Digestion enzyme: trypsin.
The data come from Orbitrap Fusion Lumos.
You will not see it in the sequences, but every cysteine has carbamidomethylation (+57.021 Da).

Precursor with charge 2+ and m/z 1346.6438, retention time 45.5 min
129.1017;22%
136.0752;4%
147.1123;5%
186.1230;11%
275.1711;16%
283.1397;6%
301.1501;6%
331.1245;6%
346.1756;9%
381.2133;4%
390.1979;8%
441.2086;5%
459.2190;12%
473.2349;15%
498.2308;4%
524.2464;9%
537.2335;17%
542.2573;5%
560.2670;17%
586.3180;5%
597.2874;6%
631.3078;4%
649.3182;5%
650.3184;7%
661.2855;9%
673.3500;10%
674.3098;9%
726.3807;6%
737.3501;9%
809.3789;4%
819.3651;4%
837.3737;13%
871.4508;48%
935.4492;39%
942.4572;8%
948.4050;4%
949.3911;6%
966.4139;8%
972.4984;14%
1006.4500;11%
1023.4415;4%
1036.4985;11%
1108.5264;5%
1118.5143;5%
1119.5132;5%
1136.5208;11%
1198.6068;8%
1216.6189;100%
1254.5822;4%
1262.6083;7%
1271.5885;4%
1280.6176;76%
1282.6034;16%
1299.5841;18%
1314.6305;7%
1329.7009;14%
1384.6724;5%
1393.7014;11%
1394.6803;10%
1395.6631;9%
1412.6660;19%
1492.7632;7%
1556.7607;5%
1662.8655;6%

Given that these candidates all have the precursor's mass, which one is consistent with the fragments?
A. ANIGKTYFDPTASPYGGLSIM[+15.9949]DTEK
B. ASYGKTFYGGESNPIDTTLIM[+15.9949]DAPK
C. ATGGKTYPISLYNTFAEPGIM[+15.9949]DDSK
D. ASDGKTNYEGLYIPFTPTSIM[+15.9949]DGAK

Option D: ASDGKTNYEGLYIPFTPTSIM[+15.9949]DGAK. Matched fragment ions of the b and y series: 1 for A, 1 for B, 1 for C and 21 for D.

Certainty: very strong, 99%
Assignments: 147.11: y1; 275.17: y3; 390.20: y4; 537.23: y5; 650.32: y6; 737.35: y7; 935.45: y9; 1036.50: y10; 1280.62: y12; 1393.70: y13; 1556.76: y14; 331.12: b4; 459.22: b5; 560.27: b6; 674.31: b7; 837.37: b8; 966.41: b9; 1023.44: b10; 1136.52: b11; 1299.58: b12; 1412.67: b13; 129.10: y1-H2O; 473.23: y5-CH4SO; 586.32: y6-CH4SO; 673.35: y7-CH4SO; 871.45: y9-CH4SO; 972.50: y10-CH4SO; 1216.62: y12-CH4SO; 1262.61: y12-H2O; 1329.70: y13-CH4SO; 1492.76: y14-CH4SO; 1662.87: y16-CH4SO; 1108.53: y20-H2O++; 441.21: b5-H2O; 542.26: b6-H2O; 819.37: b8-H2O; 948.41: b9-H2O; 949.39: b9-NH3; 1118.51: b11-H2O; 809.38: a8; 1271.59: a12; 1384.67: a13; 186.12: int(GK); 301.15: int(DGK); 346.18: int(PFT); 631.31: int(PFTPTS); 661.29: int(PTSIM[+15.9949]D); 136.08: immonium Y; 1119.51: b11-H2O 13C